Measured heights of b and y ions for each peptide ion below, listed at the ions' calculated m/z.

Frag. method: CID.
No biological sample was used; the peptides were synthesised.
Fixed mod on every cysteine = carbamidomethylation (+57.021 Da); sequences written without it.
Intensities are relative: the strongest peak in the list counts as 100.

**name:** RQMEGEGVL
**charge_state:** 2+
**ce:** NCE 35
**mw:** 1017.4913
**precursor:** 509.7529
#MZ	I [%]	ion
231.170	1	y2+
285.167	1	b2+
288.192	1	y3+
366.161	1	b6++
394.671	3	b7++
416.207	1	b3+
417.234	1	y4+
444.206	100	b8++
474.256	2	y5+
545.250	2	b4+
602.271	1	b5+
603.298	1	y6+
731.314	4	b6+
734.339	1	y7+
788.336	9	b7+
887.404	15	b8+

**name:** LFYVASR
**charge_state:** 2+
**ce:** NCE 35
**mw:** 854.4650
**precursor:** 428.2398
#MZ	I [%]	ion
175.119	1	y1+
261.160	44	b2+
262.151	10	y2+
298.164	3	y5++
333.188	13	y3+
371.698	1	y6++
432.257	1	y4+
523.292	6	b4+
594.329	4	b5+
595.320	100	y5+
681.361	1	b6+
742.388	3	y6+

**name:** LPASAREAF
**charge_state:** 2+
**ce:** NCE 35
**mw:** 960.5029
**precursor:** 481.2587
#MZ	I [%]	ion
166.086	3	y1+
211.144	7	b2+
237.123	1	y2+
282.181	3	b3+
297.156	1	y5++
298.679	1	b6++
363.201	1	b7++
366.166	1	y3+
369.213	1	b4+
376.190	2	y7++
398.719	13	b8++
424.717	100	y8++
440.250	1	b5+
522.267	2	y4+
593.304	5	y5+
596.352	1	b6+
680.336	12	y6+
725.394	1	b7+
751.373	24	y7+
796.431	4	b8+
848.426	6	y8+

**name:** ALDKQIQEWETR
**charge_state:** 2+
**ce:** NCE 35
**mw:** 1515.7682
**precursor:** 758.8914
#MZ	I [%]	ion
276.167	24	y2+
300.155	4	b3+
399.229	1	b7++
405.209	12	y3+
424.698	1	y6++
428.250	10	b4+
481.241	1	y7++
545.270	1	y8++
556.309	35	b5+
591.289	44	y4+
609.317	60	y9++
621.312	1	b10++
666.831	55	y10++
669.393	34	b6+
671.836	1	b11++
720.331	37	y5+
723.373	8	y11++
797.452	10	b7+
848.390	80	y6+
926.494	17	b8+
961.474	100	y7+
1089.532	85	y8+
1112.573	10	b9+
1217.627	4	y9+
1241.616	18	b10+
1332.654	7	y10+
1342.664	3	b11+

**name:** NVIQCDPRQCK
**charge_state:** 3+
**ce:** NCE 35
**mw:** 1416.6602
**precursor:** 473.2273
#MZ	I [%]	ion
147.113	1	y1+
154.075	1	y2++
214.119	9	b2+
218.105	1	y3++
296.155	1	y4++
307.143	1	y2+
327.203	3	b3+
344.682	35	y5++
402.195	1	y6++
435.202	1	y3+
455.261	2	b4+
482.210	2	y7++
492.240	1	b8++
546.240	12	y8++
556.269	1	b9++
591.303	1	y4+
602.782	100	y9++
615.292	1	b5+
652.316	1	y10++
688.356	1	y5+
730.319	8	b6+
803.383	1	y6+
963.414	1	y7+

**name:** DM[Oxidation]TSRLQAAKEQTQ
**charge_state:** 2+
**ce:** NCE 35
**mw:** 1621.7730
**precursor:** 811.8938
#MZ	I [%]	ion
248.124	5	y2+
263.070	1	b2+
364.117	1	b3+
376.183	7	y3+
388.201	1	y7++
451.149	4	b4+
452.230	12	y8++
460.219	1	b8++
505.225	8	y4+
559.785	1	b10++
586.823	2	y10++
607.250	14	b5+
624.306	15	b11++
630.339	9	y11++
633.320	38	y5+
680.863	14	y12++
688.335	30	b12++
704.357	25	y6+
720.334	14	b6+
738.859	30	b13++
754.380	100	y13++
775.394	31	y7+
848.393	52	b7+
903.453	4	y8+
919.430	44	b8+
990.467	98	b9+
1016.537	7	y9+
1118.562	64	b10+
1172.638	2	y10+
1247.605	32	b11+
1259.670	2	y11+
1360.718	2	y12+
1375.663	6	b12+
1476.711	1	b13+

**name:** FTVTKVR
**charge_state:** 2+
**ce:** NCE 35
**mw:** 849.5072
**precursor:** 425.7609
#MZ	I [%]	ion
175.119	6	y1+
249.123	27	b2+
252.169	2	y4++
274.187	13	y2+
289.171	1	b5++
301.703	47	y5++
338.705	1	b6++
348.192	2	b3+
352.227	43	y6++
402.282	20	y3+
449.239	4	b4+
503.330	75	y4+
577.334	2	b5+
602.398	100	y5+
676.403	5	b6+
703.446	9	y6+

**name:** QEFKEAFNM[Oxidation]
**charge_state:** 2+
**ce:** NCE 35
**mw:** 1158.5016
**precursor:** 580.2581
#MZ	I [%]	ion
166.053	10	y1+
258.108	17	b2+
267.140	1	b4++
280.096	90	y2+
331.661	1	b5++
367.179	1	b6++
378.173	1	y6++
405.177	12	b3+
427.165	100	y3+
440.714	1	b7++
451.707	22	y7++
498.202	41	y4+
516.229	29	y8++
533.272	4	b4+
627.244	30	y5+
662.314	4	b5+
733.352	16	b6+
755.339	38	y6+
880.420	25	b7+
902.408	56	y7+
994.463	26	b8+
1031.450	2	y8+

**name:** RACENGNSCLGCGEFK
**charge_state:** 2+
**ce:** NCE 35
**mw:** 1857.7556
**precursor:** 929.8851
#MZ	I [%]	ion
294.181	24	y2+
388.176	7	b3+
423.224	1	y3+
445.183	1	b8++
480.245	17	y4+
517.219	22	b4+
525.198	2	b9++
581.740	5	b10++
586.247	5	y10++
610.251	3	b11++
614.758	4	y11++
631.262	25	b5+
640.276	12	y5+
671.779	3	y12++
688.283	11	b6+
697.297	62	y6+
718.777	4	b13++
783.298	11	b14++
802.326	33	b7+
810.381	26	y7+
816.316	3	y14++
856.832	10	b15++
889.358	35	b8+
970.412	16	y8+
1049.389	34	b9+
1057.444	14	y9+
1162.473	100	b10+
1171.487	6	y10+
1219.494	31	b11+
1228.509	19	y11+
1342.551	32	y12+
1379.525	34	b12+
1436.546	17	b13+
1471.594	3	y13+
1565.589	97	b14+
1631.625	5	y14+
1702.662	4	y15+
1712.657	28	b15+